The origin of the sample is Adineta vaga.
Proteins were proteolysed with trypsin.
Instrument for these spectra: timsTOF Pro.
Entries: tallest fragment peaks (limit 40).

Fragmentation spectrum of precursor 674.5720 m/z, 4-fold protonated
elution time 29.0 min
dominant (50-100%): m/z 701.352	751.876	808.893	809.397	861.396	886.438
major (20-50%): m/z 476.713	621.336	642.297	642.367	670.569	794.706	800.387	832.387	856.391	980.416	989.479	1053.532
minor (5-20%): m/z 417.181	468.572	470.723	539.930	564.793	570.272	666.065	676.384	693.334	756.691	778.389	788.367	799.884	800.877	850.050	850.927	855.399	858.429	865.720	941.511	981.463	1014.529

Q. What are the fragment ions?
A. 417.181 b7^2; 564.793 y9^2; 621.336 y10^2; 642.297 b16^3; 642.367 y5; 701.352 y11^2; 751.876 y12^2; 799.884 y13-18^2; 800.387 y13-17^2; 808.893 y13^2; 809.397 y13^2 13C; 832.387 y20^3; 858.429 y14^2; 861.396 y21^3; 886.438 y7; 980.416 b8; 989.479 y16^2; 1014.529 y8; 1053.532 y17^2

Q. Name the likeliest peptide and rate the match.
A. LSDNC[+57.0215]KDFVNTC[+57.0215]LNKDENQRPK [99%]

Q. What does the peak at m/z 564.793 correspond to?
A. Ion: y9^2. m/z: 564.793. Corresponds to the last 9 residues (NKDENQRPK), charge 2+.

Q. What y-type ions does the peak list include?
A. y5, y7, y8, y9, y10, y11, y12, y13, y14, y16, y17, y20 and y21.

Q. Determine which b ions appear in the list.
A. b7, b8 and b16.